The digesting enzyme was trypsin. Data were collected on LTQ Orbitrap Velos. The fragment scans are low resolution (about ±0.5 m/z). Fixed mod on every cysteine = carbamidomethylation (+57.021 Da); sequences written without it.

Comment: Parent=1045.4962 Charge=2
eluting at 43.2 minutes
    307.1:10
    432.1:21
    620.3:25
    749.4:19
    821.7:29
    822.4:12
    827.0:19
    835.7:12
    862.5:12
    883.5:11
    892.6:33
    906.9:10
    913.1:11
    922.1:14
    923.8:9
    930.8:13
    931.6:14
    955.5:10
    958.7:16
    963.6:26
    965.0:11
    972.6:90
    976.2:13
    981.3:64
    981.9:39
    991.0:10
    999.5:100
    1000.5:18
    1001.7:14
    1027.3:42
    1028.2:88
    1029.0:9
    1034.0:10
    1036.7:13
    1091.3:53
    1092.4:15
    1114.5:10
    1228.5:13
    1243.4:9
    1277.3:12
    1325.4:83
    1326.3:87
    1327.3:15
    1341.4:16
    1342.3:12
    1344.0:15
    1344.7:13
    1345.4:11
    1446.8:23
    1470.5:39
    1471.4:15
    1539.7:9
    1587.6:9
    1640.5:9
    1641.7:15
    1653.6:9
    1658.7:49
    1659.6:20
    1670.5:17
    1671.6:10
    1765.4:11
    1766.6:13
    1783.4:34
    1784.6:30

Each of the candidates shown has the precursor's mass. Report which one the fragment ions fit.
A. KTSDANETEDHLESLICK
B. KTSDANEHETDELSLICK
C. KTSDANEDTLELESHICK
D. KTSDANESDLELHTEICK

Candidate A. Looking at matched b and y ions, we get 23 for A, 17 for B, 13 for C and 12 for D.

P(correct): 99%
Matched peaks:
- y2, 307.1
- y5, 620.3
- y6, 749.4
- y7, 862.5
- y8, 999.5
- y9, 1114.5
- y10, 1243.4
- y11, 1344.7
- y13, 1587.6
- y14, 1658.7
- y16^2, 930.8
- y17^2, 981.3
- b4, 432.1
- b9, 976.2
- b10, 1091.3
- b11, 1228.5
- b12, 1341.4
- b13, 1470.5
- b16^2, 892.6
- y14-17, 1641.7
- b14-18, 1539.7
- b15-17, 1653.6
- b16-17, 1766.6
- b17^2 or y17-18^2, 972.6
- p-18^2, 1036.7
- y8+i, 1000.5
- b10+i, 1092.4
- b12+i, 1342.3
- b13+i, 1471.4
- y14+i, 1659.6